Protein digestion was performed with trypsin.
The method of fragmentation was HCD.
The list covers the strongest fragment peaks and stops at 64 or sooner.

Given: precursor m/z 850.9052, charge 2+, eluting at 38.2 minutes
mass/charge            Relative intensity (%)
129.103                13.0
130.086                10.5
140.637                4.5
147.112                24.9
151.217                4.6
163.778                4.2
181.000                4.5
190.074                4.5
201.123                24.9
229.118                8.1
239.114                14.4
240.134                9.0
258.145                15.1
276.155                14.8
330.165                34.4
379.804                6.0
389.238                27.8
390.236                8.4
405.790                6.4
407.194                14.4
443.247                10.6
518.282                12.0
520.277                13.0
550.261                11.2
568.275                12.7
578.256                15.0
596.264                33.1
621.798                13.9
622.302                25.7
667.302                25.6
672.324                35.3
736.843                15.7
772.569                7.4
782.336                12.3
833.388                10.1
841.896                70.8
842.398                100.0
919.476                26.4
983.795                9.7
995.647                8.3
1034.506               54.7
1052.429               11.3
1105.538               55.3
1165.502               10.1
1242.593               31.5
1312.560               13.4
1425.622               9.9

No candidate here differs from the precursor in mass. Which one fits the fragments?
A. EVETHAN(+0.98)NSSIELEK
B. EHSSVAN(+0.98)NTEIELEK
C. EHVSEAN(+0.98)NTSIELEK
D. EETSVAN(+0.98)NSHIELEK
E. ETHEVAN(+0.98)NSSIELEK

EVETHAN(+0.98)NSSIELEK, choice A. Matched b and y ions stand at 17 for A, 6 for B, 6 for C, 6 for D and 12 for E.

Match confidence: confident
Fragment assignments:
- 129.103: y1-H2O
- 130.086: y1-NH3
- 147.112: y1
- 201.123: a2
- 229.118: b2
- 239.114: int TH
- 258.145: y2-H2O
- 276.155: y2
- 330.165: a3
- 389.238: y3
- 443.247: int SIEL
- 518.282: y4
- 568.275: a5
- 578.256: b5-H2O
- 596.264: b5
- 621.798: y11 2+
- 667.302: b6
- 672.324: y12 2+
- 736.843: y13 2+
- 782.336: b7
- 841.896: prec-H2O 2+
- 842.398: prec-NH3 2+
- 919.476: y8
- 1034.506: y9
- 1052.429: b10-H2O
- 1105.538: y10
- 1165.502: b11-H2O
- 1242.593: y11
- 1312.560: b12
- 1425.622: b13